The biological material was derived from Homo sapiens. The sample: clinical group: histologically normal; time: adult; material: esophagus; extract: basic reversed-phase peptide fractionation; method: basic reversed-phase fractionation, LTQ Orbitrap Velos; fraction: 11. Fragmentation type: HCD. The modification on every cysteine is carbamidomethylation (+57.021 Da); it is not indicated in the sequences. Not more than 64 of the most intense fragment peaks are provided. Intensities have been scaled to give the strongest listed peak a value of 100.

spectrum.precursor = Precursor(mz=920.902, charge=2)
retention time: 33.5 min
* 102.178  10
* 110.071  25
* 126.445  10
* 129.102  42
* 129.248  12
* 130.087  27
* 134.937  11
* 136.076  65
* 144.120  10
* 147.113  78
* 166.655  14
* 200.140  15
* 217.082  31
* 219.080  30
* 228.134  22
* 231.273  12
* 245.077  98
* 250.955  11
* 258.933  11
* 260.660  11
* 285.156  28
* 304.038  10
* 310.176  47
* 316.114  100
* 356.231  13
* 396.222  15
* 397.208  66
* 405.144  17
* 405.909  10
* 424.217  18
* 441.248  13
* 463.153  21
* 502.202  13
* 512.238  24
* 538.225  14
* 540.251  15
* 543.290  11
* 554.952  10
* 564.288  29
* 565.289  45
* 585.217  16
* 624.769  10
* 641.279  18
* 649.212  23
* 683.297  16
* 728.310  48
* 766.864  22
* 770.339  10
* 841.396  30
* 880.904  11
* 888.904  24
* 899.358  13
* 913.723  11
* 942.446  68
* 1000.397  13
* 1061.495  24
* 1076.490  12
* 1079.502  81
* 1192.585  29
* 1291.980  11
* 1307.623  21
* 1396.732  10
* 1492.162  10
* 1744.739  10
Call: DEAM[+15.9949]ADLHTLSEDSYK
Estimated probability: 99%
Elemental formula: C76H117N19O32S
Cleavages seen: 14 of 15
Organism: Homo sapiens
Observed mass: 1839.789 Da
Fragment annotation: 316.114 [b3], 245.077 [b2], 1079.502 [y9], 147.113 [y1], 942.446 [y8], 397.208 [y3], 136.076 [Y immonium], 728.310 [y6], 310.176 [y2], 129.102 [y1-H2O], 217.082 [a2], 841.396 [y7], 219.080 [internal AM[+15.9949]], 1192.585 [y10], 130.087 [y1-NH3], 110.071 [H immonium], 512.238 [y4], 888.904 [prec-CH4SO++], 1061.495 [y9-H2O], 649.212 [b6], 463.153 [b4], 1307.623 [y11], 641.279 [y5], 405.144 [internal AM[+15.9949]AD], 585.217 [b6-CH4SO], 540.251 [y9++], 899.358 [b8], 1000.397 [b9]